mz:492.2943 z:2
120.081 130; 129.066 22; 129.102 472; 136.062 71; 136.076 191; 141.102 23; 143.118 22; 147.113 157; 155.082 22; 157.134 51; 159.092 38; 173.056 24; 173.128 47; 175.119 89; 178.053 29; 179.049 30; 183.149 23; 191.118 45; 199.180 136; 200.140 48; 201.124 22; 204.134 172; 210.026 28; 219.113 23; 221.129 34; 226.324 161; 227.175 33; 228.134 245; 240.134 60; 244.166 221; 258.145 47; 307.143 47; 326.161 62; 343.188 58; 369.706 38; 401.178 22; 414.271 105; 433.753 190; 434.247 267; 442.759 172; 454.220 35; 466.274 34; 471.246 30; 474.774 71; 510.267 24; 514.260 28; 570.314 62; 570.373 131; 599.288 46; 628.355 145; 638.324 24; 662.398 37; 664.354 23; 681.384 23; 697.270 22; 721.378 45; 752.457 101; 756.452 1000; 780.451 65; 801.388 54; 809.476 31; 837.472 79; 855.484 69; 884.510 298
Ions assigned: 147.113 -> y1, 204.134 -> y2, 414.271 -> y4, 570.373 -> y5, 756.452 -> y6, 884.510 -> y7, 442.759 -> y7^2, 228.134 -> b2, 570.314 -> b4, 780.451 -> b6, 837.472 -> b7, 129.102 -> y1-H2O, 434.247 -> y7-NH3^2, 200.140 -> a2, 752.457 -> a6, 809.476 -> a7, 343.188 -> int(WR), 471.246 -> int(QWR), 159.092 -> immonium W
Proposed peptide: VQWRPLGK
Confidence in the match: 99%
Modified residues: none; Chemical formula: C46H74N14O10; Precursor mass error: +2.9 ppm; Intensity explained: 57%; Bond coverage: 6 of 7; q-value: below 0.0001; Residues whose order the peaks leave open: P5-L6

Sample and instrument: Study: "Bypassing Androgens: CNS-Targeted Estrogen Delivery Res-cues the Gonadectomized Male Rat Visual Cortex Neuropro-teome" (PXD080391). Source species: Rattus norvegicus. Experimental condition: strain: Brown Norway; material: visual cortex; treatment: orchiectomy. Digested with trypsin. Instrument: Orbitrap Exploris 480.